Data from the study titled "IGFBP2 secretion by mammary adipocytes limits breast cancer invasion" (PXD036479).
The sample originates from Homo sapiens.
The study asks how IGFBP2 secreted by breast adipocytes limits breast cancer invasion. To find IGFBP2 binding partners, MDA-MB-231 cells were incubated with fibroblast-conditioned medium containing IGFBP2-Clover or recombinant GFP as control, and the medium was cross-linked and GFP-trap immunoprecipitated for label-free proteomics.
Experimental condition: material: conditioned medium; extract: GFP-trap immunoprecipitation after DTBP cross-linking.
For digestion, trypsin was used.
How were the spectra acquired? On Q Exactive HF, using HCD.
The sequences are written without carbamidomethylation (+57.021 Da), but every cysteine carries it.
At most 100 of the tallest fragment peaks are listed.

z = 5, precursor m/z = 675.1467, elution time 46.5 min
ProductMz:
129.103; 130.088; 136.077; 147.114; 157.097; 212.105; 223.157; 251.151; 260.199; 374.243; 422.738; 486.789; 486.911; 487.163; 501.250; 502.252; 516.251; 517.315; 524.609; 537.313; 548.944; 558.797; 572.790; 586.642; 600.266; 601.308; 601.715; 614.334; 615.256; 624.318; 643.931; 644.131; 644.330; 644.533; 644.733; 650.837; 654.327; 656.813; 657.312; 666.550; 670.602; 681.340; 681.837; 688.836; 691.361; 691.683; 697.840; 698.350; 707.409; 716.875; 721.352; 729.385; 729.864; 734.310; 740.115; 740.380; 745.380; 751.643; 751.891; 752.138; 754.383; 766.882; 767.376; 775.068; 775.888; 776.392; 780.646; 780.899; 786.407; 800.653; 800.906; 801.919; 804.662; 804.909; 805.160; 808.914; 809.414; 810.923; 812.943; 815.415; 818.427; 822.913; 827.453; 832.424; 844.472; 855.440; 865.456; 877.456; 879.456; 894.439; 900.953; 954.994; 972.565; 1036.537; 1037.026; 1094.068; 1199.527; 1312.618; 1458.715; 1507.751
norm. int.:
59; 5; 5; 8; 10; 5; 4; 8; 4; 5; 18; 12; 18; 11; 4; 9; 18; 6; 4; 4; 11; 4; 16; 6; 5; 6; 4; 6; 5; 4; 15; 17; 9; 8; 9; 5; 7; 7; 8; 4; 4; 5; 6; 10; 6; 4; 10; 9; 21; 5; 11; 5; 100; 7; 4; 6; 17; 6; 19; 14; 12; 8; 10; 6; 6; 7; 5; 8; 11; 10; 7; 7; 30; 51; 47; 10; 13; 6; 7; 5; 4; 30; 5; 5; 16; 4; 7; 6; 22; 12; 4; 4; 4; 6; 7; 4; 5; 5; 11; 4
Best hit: [Carbamyl]-LPDERGPLEHLYSLHIPNCDKHGLYNLK (80%); alternatively something unlisted (20%)
Observed mass: 3370.697 Da
Annotated peaks: 129.103 is a1, 130.088 is y1-NH3, 136.077 is imm. Y, 147.114 is y1, 157.097 is b1, 260.199 is y2, 374.243 is y3, 422.738 is y7 2+, 486.789 is y8 2+, 486.911 is y12 3+, 487.163 is int PNCD, 501.250 is int HLYS, 524.609 is y13 3+, 537.313 is y4, 615.256 is int PNCDK, 624.318 is y10 2+, 643.931 is y27 5+, 644.131 is y27 5+ M+1, 644.330 is y27 5+ M+2, 644.533 is y27 5+ M+3, 650.837 is b11 2+, 654.327 is b5, 681.340 is y11 2+, 681.837 is y11 2+ M+1, 691.361 is y17 3+, 707.409 is y6, 721.352 is y12-NH3 2+, 729.864 is y12 2+, 766.882 is b13-H2O 2+, 767.376 is b13-NH3 2+, 775.888 is b13 2+, 776.392 is b13 2+ M+1, 786.407 is y13 2+, 827.453 is y7-NH3, 832.424 is b14 2+, 844.472 is y7, 855.440 is y21 3+, 900.953 is b15 2+, 954.994 is y16 2+, 972.565 is y8, 1036.537 is y17 2+, 1458.715 is y12